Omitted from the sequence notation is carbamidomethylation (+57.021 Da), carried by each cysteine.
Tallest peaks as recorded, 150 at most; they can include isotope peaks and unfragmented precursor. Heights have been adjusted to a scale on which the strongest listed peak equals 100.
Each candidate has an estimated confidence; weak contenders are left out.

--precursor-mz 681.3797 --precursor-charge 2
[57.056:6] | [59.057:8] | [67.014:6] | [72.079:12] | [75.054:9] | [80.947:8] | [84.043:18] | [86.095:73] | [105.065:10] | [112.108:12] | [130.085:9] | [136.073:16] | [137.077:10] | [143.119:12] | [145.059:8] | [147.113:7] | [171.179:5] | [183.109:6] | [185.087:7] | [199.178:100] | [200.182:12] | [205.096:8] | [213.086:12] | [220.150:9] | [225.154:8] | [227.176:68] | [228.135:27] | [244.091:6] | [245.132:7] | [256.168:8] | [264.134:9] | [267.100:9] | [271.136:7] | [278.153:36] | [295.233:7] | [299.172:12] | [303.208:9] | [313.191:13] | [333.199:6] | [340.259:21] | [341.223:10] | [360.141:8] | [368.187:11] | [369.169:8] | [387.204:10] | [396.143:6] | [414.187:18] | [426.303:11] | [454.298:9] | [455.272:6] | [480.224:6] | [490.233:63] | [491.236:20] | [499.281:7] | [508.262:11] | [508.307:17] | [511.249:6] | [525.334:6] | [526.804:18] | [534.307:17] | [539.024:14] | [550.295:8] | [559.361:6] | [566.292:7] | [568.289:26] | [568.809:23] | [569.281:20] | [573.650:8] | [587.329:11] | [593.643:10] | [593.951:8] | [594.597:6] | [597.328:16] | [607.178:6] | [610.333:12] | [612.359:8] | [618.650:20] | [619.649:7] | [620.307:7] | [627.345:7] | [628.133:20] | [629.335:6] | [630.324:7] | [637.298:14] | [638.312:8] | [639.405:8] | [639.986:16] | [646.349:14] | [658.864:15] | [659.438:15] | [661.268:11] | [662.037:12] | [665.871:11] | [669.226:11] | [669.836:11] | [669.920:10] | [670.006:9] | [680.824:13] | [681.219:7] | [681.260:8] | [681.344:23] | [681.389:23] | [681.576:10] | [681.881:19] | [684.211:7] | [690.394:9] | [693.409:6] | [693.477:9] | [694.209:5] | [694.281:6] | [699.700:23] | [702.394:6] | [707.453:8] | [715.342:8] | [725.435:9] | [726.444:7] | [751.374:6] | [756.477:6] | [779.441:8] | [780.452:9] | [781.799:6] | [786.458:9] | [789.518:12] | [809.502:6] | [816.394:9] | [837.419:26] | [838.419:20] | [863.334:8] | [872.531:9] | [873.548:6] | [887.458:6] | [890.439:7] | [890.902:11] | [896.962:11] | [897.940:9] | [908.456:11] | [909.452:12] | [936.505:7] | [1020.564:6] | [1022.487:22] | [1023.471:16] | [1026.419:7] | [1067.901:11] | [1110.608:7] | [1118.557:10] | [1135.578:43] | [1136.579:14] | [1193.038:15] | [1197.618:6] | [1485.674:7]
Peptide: LILNASLFPDMK - very strong, 99%
Elemental formula: C63H104N14O17S; Calculated monoisotopic mass: 1360.7425 Da; Mass error: +1.8 ppm; Share of listed intensity explained: 36%; From protein: Ran-specific GTPase-activating protein 2 (L484_019435, W9S4T9)
Identified fragments: 86.095 (immonium L/I), 130.085 (y1-NH3), 147.113 (y1), 199.178 (a2), 200.182 (a2 M+1), 227.176 (b2), 278.153 (y2), 299.172 (int(LNA)), 340.259 (b3), 454.298 (b4), 490.233 (y4), 491.236 (y4 M+1), 508.307 (b5-NH3), 525.334 (b5), 568.289 (y10^2), 612.359 (b6), 637.298 (y5), 707.453 (b7-H2O), 837.419 (y7), 838.419 (y7 M+1), 872.531 (b8), 890.439 (y8-H2O), 908.456 (y8), 909.452 (y8 M+1), 1022.487 (y9), 1118.557 (y10-NH3), 1135.578 (y10), 1136.579 (y10 M+1), 1197.618 (b11-H2O)

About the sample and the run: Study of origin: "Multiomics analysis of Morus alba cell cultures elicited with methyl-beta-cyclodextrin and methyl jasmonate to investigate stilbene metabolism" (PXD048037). The specimen is from Morus alba. Recorded for this sample: material: suspension culture cells; extract: total protein, phenol extraction, tryptic digest; treatment: control (unelicited); time: 24 h. Protease for the digest: trypsin. MS/MS on 6550 iFunnel Q-TOF LC/MS, fragmentation by CID.